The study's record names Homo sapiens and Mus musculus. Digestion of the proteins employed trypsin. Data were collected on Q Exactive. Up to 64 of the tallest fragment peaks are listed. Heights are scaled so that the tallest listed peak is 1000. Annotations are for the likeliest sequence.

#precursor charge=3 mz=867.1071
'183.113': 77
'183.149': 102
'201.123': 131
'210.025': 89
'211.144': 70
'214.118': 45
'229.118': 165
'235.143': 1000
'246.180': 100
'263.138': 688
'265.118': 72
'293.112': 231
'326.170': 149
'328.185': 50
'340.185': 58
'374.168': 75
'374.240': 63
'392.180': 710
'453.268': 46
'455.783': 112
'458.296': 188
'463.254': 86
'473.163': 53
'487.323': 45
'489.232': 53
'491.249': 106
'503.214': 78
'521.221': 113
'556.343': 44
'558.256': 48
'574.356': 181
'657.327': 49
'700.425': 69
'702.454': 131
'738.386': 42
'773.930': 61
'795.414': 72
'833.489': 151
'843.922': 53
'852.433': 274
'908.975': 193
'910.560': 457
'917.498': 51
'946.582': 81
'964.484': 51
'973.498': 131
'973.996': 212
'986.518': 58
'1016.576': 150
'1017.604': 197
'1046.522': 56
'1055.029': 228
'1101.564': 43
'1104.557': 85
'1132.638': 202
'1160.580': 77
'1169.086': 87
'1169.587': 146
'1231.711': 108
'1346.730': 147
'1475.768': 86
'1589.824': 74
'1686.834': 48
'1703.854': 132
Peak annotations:
246.180 → y2 +VK
374.240 → y3 +Q
487.323 → y4 +L
574.356 → y5 +S
702.454 → y6 +K
833.489 → y7 +M
946.582 → y8 +L
1017.604 → y9 +A
1132.638 → y10 +D
1231.711 → y11 +V
1346.730 → y12 +D
1475.768 → y13 +E
738.386 → y13²⁺
1589.824 → y14 +N
795.414 → y14²⁺
1703.854 → y15 +N
852.433 → y15²⁺
908.975 → y16²⁺ +I
973.498 → y17²⁺ +E
1055.029 → y18²⁺ +Y
1104.557 → y19²⁺ +V
1169.086 → y20²⁺ +E
263.138 → b2 +YV
392.180 → b3 +E
491.249 → b4 +V
556.343 → y5-H2O
1686.834 → y15-NH3
843.922 → y15-NH3²⁺
964.484 → y17-H2O²⁺
1046.522 → y18-NH3²⁺
1160.580 → y20-NH3²⁺
374.168 → b3-H2O
235.143 → a2
463.254 → a4
229.118 → internal VE
265.118 → internal YE-CO
293.112 → internal YE
328.185 → internal VEV
473.163 → internal NNED
521.221 → internal EVYE
973.996 → y17²⁺ iso1
1169.587 → y20²⁺ iso1
Ranking:
1. YVEVYEINNEDVDALMKSLQVK (0.99)
PTMs: none
Chemical formula: C115H183N27O39S
Calculated mass: 2598.2887 Da
Error: +4.1 ppm
Cleavages seen: 19 of 21
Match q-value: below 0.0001
Order not fixed by the main ion series: Y1-V2, V21-K22
Further peaks fit a co-eluting peptide: ISKQLAEFVPLDYSVPIEIPTIK (3+), giving b2 201.123, y4 458.296, y6 700.425, y8 910.560, b9 1016.576